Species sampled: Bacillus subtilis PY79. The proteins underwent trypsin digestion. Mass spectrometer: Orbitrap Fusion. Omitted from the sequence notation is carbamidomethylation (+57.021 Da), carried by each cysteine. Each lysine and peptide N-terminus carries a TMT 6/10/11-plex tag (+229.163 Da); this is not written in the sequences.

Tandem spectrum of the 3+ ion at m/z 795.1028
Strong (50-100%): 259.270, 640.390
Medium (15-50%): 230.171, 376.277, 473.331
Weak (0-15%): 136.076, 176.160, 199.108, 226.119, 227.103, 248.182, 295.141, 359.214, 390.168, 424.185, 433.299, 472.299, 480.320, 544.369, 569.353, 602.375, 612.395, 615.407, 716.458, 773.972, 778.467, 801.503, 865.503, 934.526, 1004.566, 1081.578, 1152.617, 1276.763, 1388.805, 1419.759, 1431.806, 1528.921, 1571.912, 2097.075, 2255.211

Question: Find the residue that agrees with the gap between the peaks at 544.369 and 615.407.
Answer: Observed 71.038, residue mass 71.037, matched to alanine (A).

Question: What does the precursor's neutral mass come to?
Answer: 2382.287 Da [(m/z − 1.00728) × 3].

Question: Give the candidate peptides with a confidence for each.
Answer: ELPAPQSEAVQPEYAAPK
Estimated confidence: 99%

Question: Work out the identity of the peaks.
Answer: 136.076 = immonium Y; 199.108 = PE-CO internal; 226.119 = PQ internal; 227.103 = PE internal; 230.171 = cleaved tag; 359.214 = b1+; 376.277 = y1+; 390.168 = PEY internal; 472.299 = b2+; 473.331 = y2+; 544.369 = y3+; 569.353 = b3+; 612.395 = a4+; 615.407 = y4+; 640.390 = b4+; 778.467 = y5+; 865.503 = b6+; 934.526 = b7-H2O+; 1004.566 = y7+; 1081.578 = b8+; 1152.617 = b9+

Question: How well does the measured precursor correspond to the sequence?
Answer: That is an error of +1.2 ppm, since the calculated m/z is 795.1018.

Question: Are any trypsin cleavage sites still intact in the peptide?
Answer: There are none.

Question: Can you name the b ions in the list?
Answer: b1, b2, b3, b4, b6, b8 and b9.

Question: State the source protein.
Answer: Surfactin synthase subunit 2 (srfAB, Q04747), residues 950 to 967.